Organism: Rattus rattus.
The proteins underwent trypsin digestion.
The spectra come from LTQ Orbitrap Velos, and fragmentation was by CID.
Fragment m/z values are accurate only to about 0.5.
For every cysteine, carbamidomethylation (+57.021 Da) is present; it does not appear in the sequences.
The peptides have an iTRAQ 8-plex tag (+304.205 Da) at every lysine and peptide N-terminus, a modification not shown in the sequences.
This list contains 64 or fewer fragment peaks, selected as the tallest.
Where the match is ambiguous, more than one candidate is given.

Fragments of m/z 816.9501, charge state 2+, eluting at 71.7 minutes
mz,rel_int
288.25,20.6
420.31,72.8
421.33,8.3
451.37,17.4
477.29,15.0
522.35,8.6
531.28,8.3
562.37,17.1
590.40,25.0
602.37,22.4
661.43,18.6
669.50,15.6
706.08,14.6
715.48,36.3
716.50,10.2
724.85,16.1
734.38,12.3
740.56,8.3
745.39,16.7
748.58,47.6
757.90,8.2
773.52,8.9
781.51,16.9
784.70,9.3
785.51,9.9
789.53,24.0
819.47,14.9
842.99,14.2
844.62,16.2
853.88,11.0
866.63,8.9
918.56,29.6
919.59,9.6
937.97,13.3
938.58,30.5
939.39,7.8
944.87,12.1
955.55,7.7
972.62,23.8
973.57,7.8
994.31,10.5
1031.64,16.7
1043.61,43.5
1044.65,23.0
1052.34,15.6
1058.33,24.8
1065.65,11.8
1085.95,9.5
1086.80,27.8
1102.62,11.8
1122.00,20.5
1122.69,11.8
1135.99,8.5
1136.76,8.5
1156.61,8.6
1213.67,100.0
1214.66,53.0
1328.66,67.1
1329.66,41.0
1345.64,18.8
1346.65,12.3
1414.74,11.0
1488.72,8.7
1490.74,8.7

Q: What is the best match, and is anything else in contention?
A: DGLAQELANEIR
Estimated confidence: 0.90
Not ruled out: none found

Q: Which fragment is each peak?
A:
| m/z | ion |
|---|---|
| 1213.67 | y11+ |
| 420.31 | b1+ |
| 1328.66 | b10-NH3+ |
| 1214.66 | y11+ isotope |
| 1043.61 | y9+ |
| 1329.66 | b10-NH3+ isotope |
| 715.48 | y6+ |
| 918.56 | b6+ |
| 590.40 | b3+ |
| 789.53 | b5+ |
| 972.62 | y8+ |
| 1044.65 | y9+ isotope |
| 602.37 | y5+ |
| 288.25 | y2+ |
| 1345.64 | b10+ |
| 661.43 | b4+ |
| 562.37 | a3+ |
| 1031.64 | b7+ |
| 844.62 | y7+ |
| 477.29 | b2+ |
| 1346.65 | b10+ isotope |
| 1102.62 | b8+ |
| 716.50 | y6+ isotope |
| 919.59 | b6+ isotope |
| 1156.61 | y10+ |
| 522.35 | y9++ |
| 421.33 | b1+ isotope |
| 531.28 | y4+ |
| 973.57 | y8+ isotope |
| 955.55 | y8-NH3+ |

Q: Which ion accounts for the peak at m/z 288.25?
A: The signal at m/z 288.25 is annotated y2+: the last 2 residues (IR), charge 1+.

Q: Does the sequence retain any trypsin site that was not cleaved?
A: No, none.

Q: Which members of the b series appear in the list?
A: b1, b2, b3, b4, b5, b6, b7, b8 and b10.

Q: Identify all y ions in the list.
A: y2, y4, y5, y6, y7, y8, y9, y10 and y11.